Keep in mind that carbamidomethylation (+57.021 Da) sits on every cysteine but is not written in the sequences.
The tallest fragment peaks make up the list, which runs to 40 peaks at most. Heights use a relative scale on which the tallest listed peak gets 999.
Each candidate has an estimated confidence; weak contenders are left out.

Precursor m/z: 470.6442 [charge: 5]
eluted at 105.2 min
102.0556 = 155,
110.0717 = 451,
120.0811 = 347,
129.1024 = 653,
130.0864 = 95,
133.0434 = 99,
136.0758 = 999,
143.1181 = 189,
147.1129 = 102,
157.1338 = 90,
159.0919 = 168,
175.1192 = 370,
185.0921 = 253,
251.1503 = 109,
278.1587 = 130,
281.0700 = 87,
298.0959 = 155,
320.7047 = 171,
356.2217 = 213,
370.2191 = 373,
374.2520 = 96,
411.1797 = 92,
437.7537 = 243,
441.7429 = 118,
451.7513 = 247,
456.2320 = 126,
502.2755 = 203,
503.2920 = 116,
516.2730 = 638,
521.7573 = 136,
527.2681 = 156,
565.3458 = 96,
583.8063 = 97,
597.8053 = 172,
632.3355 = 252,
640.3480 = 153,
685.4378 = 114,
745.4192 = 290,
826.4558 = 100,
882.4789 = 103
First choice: RRQNIAYEYLCHLEEAKR
Confidence in the match: high, 99%
Modified residues: only the fixed ones | Chemical formula: C101H161N33O30S | Precursor mass error: +1.6 ppm | Source protein: Ras GTPase-activating-like protein IQGAP2 (IQGAP2, Q13576) | Species: Homo sapiens
Peak identities:
102.0556 = 155 "immonium E",
110.0717 = 451 "immonium H",
120.0811 = 347 "?",
129.1024 = 653 "?",
130.0864 = 95 "?",
133.0434 = 99 "immonium C(cam)",
136.0758 = 999 "immonium Y",
143.1181 = 189 "?",
147.1129 = 102 "?",
157.1338 = 90 "?",
159.0919 = 168 "?",
175.1192 = 370 "y(1)",
185.0921 = 253 "?",
251.1503 = 109 "int. HL",
278.1587 = 130 "b(4)(2+)",
281.0700 = 87 "?",
298.0959 = 155 "int. CH",
320.7047 = 171 "?",
356.2217 = 213 "?",
370.2191 = 373 "b(6)(2+)",
374.2520 = 96 "y(3)",
411.1797 = 92 "int. LCH",
437.7537 = 243 "?",
441.7429 = 118 "y(7)(2+)",
451.7513 = 247 "b(7)(2+)",
456.2320 = 126 "?",
502.2755 = 203 "?",
503.2920 = 116 "y(4)",
516.2730 = 638 "b(8)(2+)",
521.7573 = 136 "y(8)(2+)",
527.2681 = 156 "?",
565.3458 = 96 "?",
583.8063 = 97 "?",
597.8053 = 172 "b(9)(2+)",
632.3355 = 252 "y(5)",
640.3480 = 153 "?",
685.4378 = 114 "?",
745.4192 = 290 "y(6)",
826.4558 = 100 "?",
882.4789 = 103 "y(7)"

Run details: Source species: Homo sapiens. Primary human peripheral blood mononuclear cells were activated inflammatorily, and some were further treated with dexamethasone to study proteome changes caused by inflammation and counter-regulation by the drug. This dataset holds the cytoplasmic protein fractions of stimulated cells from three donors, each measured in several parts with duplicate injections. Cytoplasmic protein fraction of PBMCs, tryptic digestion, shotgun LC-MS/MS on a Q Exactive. Experimental condition: material: peripheral blood mononuclear cells; treatment: inflammatory stimulation; extract: cytoplasmic protein fraction; method: Q Exactive, shotgun LC-MS/MS. Digest: trypsin. Fragmentation mode: HCD.